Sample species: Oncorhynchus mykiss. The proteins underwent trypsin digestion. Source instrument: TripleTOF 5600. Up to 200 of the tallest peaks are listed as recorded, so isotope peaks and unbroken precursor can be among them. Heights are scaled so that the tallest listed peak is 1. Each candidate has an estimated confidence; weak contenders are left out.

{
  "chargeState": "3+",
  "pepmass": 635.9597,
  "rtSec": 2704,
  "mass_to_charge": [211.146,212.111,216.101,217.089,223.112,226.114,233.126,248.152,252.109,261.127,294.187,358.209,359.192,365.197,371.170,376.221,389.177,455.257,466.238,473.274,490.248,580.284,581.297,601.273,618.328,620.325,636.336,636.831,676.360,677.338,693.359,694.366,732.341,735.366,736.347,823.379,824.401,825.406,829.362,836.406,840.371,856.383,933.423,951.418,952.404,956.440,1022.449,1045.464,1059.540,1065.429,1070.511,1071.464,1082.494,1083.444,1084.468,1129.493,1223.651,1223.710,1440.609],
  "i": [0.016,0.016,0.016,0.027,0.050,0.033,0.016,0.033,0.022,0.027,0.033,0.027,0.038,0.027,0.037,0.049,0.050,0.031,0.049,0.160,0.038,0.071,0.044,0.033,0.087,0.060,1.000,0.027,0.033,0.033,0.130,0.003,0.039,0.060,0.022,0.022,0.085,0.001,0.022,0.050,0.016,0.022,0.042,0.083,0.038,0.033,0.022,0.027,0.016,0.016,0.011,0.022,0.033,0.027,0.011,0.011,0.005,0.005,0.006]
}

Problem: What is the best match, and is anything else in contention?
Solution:
* SQLHNIMMDTDSSEAVK (0.99)

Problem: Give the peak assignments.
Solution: 216.101 = b2, 466.238 = b4, 580.284 = b5, 620.325 = y6, 693.359 = b6, 694.366 = b6 M+1, 735.366 = y7, 824.401 = b7, 825.406 = b7 M+1, 836.406 = y8, 933.423 = y9-H2O, 951.418 = y9, 1065.429 = y10-NH3, 1440.609 = y13

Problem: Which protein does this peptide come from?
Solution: S100 calcium binding protein U (GSONMT00064277001, A0A060VP17), residues 33 to 49 (shared; other genes: 1).

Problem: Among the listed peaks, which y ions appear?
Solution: y6, y7, y8, y9 and y13.

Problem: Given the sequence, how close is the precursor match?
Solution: The m/z should be 635.9609 in theory, so the error is -1.9 ppm.

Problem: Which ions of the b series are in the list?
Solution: b2, b4, b5, b6 and b7.